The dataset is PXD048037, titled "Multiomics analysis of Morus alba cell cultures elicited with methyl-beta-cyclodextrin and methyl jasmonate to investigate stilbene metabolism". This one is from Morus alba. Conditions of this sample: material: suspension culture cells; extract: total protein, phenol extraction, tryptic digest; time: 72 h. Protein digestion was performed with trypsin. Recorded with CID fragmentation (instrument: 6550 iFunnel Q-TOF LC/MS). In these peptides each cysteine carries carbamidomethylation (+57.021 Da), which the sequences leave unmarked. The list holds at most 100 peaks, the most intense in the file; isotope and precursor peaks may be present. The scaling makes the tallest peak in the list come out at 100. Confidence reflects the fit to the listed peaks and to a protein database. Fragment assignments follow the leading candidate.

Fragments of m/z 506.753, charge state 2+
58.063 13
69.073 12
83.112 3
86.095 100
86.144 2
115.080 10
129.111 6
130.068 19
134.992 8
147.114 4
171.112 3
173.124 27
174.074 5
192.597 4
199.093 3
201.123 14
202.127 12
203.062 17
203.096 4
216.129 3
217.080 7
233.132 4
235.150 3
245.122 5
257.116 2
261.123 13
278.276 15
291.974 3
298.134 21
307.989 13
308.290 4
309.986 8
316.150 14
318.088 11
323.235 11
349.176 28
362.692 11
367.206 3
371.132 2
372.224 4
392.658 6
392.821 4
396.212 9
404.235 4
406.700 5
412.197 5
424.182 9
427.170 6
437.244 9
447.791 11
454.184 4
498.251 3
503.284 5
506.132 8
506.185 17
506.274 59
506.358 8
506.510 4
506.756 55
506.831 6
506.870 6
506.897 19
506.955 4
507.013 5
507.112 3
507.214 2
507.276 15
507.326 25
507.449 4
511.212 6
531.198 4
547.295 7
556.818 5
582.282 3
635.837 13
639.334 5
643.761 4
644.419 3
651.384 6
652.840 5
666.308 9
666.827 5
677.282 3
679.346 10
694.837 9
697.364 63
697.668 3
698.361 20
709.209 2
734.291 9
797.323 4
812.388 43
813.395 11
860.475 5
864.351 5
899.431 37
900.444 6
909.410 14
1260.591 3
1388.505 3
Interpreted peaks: {"437.244": "y3+ +YVR", "697.364": "y5+ +PY", "812.388": "y6+ +D", "406.700": "y6++", "899.431": "y7+ +S", "201.123": "b2+ +IS", "316.150": "b3+ +D", "506.756": "prec++", "424.182": "int. PYY", "86.095": "immonium L/I", "698.361": "y5+ M+1", "813.395": "y6+ M+1"}
Candidates, best first:
1. ISDPYYVR, 0.85
2. another sequence or form, 0.15
Modified residues: none | Molecular formula: C47H69N11O14 | Calculated mass: 1011.5025 Da | Intensity explained: 35% | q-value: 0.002 | Neutral mass: 1011.491 Da | Stretches of unproven order: P4-Y5, Y6-R8